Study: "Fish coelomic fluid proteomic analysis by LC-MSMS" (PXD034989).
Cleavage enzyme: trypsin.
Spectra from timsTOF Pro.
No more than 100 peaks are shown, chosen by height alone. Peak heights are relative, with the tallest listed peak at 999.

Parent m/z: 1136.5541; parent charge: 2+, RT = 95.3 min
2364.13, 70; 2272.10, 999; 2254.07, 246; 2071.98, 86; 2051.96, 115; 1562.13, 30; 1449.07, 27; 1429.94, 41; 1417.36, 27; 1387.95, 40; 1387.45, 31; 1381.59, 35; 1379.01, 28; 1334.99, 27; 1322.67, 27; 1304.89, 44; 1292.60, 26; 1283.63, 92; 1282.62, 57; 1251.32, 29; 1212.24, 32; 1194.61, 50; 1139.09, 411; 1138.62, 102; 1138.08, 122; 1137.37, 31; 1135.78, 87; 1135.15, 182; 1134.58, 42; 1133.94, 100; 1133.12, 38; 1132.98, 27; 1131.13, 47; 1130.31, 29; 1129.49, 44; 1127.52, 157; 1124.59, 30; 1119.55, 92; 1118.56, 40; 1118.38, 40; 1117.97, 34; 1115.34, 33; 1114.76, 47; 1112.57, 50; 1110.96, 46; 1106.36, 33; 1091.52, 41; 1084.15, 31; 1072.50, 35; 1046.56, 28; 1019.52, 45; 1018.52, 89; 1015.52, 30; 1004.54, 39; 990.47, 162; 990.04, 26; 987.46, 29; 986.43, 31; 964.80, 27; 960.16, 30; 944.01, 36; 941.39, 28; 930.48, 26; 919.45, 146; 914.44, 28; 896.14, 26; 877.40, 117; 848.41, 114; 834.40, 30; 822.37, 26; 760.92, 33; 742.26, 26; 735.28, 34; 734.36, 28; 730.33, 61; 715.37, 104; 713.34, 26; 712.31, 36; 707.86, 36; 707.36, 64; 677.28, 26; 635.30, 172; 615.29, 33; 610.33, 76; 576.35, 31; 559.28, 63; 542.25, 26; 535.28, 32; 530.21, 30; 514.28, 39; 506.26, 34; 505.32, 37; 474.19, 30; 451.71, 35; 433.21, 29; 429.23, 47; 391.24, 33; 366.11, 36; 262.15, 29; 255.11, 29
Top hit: SIVEEGDFITYVANVEDPFK
Probability correct: 0.99
Chemical formula: C104H154N22O35; Calculated monoisotopic mass: 2271.0947 Da; Precursor mass error: -0.5 ppm; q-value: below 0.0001
Ion assignments: 391.24: y3, 429.23: b4, 506.26: y4, 615.29: b6, 635.30: y5, 712.31: b7-H2O, 730.33: b7, 734.36: y6, 848.41: y7, 877.40: b8, 919.45: y8, 990.47: b9, 1018.52: y9, 1019.52: y9 iso1, 1091.52: b10, 1282.62: y11, 2071.98: y18, 2272.10: prec